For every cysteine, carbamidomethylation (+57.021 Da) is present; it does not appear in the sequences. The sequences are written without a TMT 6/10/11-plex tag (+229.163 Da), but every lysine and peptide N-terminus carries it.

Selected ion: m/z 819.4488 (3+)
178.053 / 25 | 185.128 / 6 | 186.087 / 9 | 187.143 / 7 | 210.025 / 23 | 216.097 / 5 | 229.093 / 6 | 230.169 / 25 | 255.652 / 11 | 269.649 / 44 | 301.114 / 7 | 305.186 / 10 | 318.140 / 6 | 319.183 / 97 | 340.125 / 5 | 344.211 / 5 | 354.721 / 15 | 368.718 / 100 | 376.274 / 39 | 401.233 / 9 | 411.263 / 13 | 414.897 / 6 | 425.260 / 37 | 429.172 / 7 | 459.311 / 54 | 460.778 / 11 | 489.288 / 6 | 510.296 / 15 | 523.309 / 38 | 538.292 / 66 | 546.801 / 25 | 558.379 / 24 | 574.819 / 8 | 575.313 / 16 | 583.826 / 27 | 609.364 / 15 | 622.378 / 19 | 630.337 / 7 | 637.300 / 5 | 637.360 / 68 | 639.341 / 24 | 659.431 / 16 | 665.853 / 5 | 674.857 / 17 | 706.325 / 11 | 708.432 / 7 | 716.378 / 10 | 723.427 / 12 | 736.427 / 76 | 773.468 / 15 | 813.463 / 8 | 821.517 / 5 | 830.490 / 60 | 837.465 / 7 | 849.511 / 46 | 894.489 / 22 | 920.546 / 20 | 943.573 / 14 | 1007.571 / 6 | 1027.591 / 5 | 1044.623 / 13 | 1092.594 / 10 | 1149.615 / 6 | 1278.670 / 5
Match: NGHVVIAGDGQATLGNTVM[Oxidation]K
Posterior probability: 99%
Modifications: oxidation on M19; Molecular formula: C99[13C]8H180N28[15N]2O33S; Theoretical neutral mass: 2455.3259 Da; Explained intensity: 85%; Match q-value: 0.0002; Observed mass: 2455.325 Da
Peak identities:
  368.718 b(5)^2+
  319.183 b(4)^2+
  736.427 b(5)
  637.360 b(4)
  538.292 b(3)
  830.490 y(6)-CH4SO
  459.311 y(2)-CH4SO
  849.511 b(6)
  269.649 b(3)^2+
  376.274 y(1)
  523.309 y(2)
  425.260 b(6)^2+
  546.801 b(9)^2+
  230.169 whole tag
  639.341 b(11)^2+
  558.379 y(3)-CH4SO
  894.489 y(6)
  920.546 b(7)
  622.378 y(3)
  674.857 b(12)^2+
  575.313 b(10)^2+
  659.431 y(4)-CH4SO
  773.468 y(5)-CH4SO
  510.296 a(3)
  609.364 a(4)
  943.573 y(7)-CH4SO
  1044.623 y(8)-CH4SO
  723.427 y(4)
  460.778 b(7)^2+
  716.378 b(13)-H2O^2+
  1092.594 b(9)
  401.233 b(2)
  186.087 internal GQ
  630.337 b(11)-H2O^2+
  708.432 a(5)
  837.465 y(5)
  301.114 internal DGQ
  489.288 b(8)^2+
  1149.615 b(10)
  185.128 internal IA
  1007.571 y(7)
  821.517 a(6)
  665.853 b(12)-H2O^2+
  216.097 internal NT
  344.211 b(1)

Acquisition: The protein sample was treated with trypsin for digestion.